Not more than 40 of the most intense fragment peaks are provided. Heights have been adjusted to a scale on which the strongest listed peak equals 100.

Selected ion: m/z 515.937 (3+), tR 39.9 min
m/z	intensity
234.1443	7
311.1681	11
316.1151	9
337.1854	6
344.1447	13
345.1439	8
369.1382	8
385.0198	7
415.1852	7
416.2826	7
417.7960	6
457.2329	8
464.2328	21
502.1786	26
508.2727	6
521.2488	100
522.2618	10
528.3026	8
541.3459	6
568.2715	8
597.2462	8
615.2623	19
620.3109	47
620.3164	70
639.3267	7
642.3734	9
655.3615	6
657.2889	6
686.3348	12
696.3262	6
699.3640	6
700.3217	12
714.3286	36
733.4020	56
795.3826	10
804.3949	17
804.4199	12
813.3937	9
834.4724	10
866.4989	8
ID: AGEIDEVVLVGGMTR 0.90
Modifications: none
Molecular formula: C65H112N18O23S
Monoisotopic mass: 1544.7868 Da
Matched intensity: 56%
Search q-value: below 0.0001
Protein match: Chaperone protein DnaK (dnaK, Q57AD7)
Position in protein: 326-340
Fragment assignments: [(344.1447, "internal-DEV"), (464.2328, "y4"), (521.2488, "y5"), (597.2462, "b6-H2O"), (615.2623, "b6"), (620.3164, "y6"), (686.3348, "a7"), (696.3262, "b7-H2O"), (714.3286, "b7"), (733.4020, "y7"), (795.3826, "b8-H2O"), (813.3937, "b8")]

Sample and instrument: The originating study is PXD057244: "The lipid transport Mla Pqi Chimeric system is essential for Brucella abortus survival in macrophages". The analysed material came from Brucella abortus. Sample details: material: cell lysate; extract: Strep-tag affinity pull-down of MpcA (MagStrep XT beads). Proteins were cut into peptides with trypsin. Spectra were acquired on timsTOF Pro.